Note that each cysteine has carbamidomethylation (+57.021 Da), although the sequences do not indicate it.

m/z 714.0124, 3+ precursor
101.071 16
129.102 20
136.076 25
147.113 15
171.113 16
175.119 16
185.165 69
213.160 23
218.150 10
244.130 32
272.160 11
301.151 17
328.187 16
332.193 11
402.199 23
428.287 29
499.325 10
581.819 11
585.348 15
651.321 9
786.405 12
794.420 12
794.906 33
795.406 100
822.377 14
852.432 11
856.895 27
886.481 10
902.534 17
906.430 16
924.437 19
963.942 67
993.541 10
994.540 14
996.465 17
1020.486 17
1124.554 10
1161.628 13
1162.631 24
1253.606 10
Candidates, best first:
* GTQFVSNASCTTNCLAPIAK (90%)
Elemental formula: C89H146N26O31S2 | Explained intensity: 13% | Backbone bonds with an ion: 5 of 19 | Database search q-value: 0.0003 | Measured neutral mass: 2139.015 Da | Residues whose order the peaks leave open: G1-T12, N13-L15, P17-I18
Peak assignments: {"101.07": "imm Q", "129.10": "y1-H2O", "147.11": "y1", "218.15": "y2", "428.29": "y4", "499.33": "y5", "886.48": "y8"}
Likely co-fragmented peptide: VLDVCDALEKGDYETVGQK (3+), giving b2 213.16, b3 328.19, y3 332.19, y9 996.47, y10 1124.55, y11 1253.61

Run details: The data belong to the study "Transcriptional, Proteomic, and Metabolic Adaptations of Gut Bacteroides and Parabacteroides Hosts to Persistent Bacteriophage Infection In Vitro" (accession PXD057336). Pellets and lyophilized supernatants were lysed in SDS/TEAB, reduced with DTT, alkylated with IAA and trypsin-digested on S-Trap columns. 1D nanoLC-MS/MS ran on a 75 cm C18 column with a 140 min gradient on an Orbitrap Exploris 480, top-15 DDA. Proteins were digested with trypsin. Instrument = Orbitrap Exploris 480; fragmentation = HCD.